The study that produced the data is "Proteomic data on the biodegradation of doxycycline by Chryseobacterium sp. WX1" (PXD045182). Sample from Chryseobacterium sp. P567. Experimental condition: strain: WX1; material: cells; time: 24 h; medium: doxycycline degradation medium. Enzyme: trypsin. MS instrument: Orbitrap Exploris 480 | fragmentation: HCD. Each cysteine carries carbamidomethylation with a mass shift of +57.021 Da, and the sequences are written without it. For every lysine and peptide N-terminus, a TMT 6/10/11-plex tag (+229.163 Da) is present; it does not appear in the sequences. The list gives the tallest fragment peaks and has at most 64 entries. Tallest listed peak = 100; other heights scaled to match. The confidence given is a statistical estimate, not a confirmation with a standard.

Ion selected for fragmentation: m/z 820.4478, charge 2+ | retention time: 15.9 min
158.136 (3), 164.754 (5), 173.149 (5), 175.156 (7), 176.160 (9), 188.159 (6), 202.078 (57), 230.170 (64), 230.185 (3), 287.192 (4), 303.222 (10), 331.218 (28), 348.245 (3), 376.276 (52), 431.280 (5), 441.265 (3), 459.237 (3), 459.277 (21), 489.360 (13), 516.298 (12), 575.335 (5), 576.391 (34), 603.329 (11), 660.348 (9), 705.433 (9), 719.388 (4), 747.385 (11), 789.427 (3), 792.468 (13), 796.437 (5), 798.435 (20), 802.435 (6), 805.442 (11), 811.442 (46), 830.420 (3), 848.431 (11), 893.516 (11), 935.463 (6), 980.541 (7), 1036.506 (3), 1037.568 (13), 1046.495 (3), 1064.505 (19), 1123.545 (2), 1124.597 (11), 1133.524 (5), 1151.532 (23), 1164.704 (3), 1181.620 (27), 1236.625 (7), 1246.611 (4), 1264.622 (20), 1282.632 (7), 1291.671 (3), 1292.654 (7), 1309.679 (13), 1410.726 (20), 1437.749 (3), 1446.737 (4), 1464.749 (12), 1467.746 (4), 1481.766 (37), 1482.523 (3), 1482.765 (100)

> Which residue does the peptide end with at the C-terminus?
Lysine, written K.

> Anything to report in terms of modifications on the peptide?
No modification to report.

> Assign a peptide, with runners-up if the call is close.
TQGSGSTSESIK (prob. 0.99)

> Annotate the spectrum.
m/z 230.170: intact tag
m/z 376.276: y1
m/z 811.442: precursor-H2O++
m/z 576.391: y3
m/z 331.218: b1
m/z 1181.620: y10
m/z 1151.532: b10
m/z 459.277: b2
m/z 1264.622: b11
m/z 1064.505: b9
m/z 489.360: y2
m/z 1037.568: y8
m/z 1309.679: y11
m/z 792.468: y5
m/z 516.298: b3
m/z 1124.597: y9
m/z 747.385: b6
m/z 848.431: b7
m/z 603.329: b4
m/z 893.516: y6
m/z 303.222: a1
m/z 705.433: y4
m/z 660.348: b5
m/z 1236.625: a11
m/z 980.541: y7
m/z 1292.654: y11-NH3
m/z 935.463: b8
m/z 431.280: a2
m/z 575.335: a4
m/z 1133.524: b10-H2O
m/z 1246.611: b11-H2O
m/z 719.388: a6
m/z 441.265: b2-H2O
m/z 830.420: b7-H2O
m/z 1036.506: a9
m/z 1291.671: y11-H2O
m/z 1046.495: b9-H2O
m/z 1123.545: a10

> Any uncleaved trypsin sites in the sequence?
There are none.